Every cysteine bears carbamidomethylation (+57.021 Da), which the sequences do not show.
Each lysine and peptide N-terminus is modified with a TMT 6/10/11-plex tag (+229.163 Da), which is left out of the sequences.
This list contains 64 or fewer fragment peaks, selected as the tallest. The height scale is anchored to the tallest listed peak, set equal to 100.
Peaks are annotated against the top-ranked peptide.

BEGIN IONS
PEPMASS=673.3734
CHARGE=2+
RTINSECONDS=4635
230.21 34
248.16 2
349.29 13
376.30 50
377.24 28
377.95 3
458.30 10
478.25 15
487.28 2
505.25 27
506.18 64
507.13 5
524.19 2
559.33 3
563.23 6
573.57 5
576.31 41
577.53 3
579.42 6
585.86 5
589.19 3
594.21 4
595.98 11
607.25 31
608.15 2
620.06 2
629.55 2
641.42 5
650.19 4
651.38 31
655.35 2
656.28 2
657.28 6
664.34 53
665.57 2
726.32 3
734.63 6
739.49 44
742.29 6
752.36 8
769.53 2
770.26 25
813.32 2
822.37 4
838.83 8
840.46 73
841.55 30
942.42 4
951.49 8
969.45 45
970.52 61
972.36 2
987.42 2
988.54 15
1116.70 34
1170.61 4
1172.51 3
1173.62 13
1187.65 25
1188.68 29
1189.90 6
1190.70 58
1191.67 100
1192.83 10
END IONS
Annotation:
376.30	y1 +K
505.25	y2 +E
576.31	y3 +A
739.49	y4 +Y
840.46	y5 +T
969.45	y6 +Q[Deamidated]
506.18	b2 +FQ[Deamidated]
607.25	b3 +T
770.26	b4 +Y
970.52	b6 +AE
487.28	y2-H2O
559.33	y3-NH3
822.37	y5-H2O
951.49	y6-H2O
589.19	b3-H2O
752.36	b4-H2O
349.29	a1
478.25	a2
579.42	a3
742.29	a4
942.42	a6
664.34	precursor-H2O^2
507.13	b2 13C
608.15	b3 13C
Sequence: FQ[Deamidated]TYAEK [0.99]
Chemical formula: C57[13C]8H98N10[15N]2O18
Error: -0.6 ppm
Backbone bonds with an ion: 6 of 6
Protein: 60S ribosomal protein L3 (PAPYR_9099, A0ABQ8UBZ4)
Observed mass: 1344.732 Da

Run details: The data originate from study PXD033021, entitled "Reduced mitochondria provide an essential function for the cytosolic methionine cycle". The sample is from Paratrimastix pyriformis. Sample conditions: material: cells; tmt channels: differential centrifugation subcellular fractions (LOPIT). Protein cleavage by trypsin. Measured on Orbitrap Fusion (CID). Fragments were measured at unit resolution, so match them within 0.5 m/z.